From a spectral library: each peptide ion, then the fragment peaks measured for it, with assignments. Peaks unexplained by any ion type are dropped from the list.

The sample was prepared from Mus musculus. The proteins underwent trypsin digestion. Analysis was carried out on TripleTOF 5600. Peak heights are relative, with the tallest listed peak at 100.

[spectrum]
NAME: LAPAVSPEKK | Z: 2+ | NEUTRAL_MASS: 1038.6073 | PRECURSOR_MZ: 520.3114
> 129.10|5 y1-H2O
> 185.13|3 b2
> 275.21|8 y2
> 419.25|5 y8-H2O++
> 428.25|100 y8++
> 501.30|20 y4
> 581.30|11 PAVSPE internal
> 588.34|23 y5
> 687.41|23 y6
> 758.44|32 y7
> 765.42|3 b8
> 855.49|50 y8
Match confidence: 0.99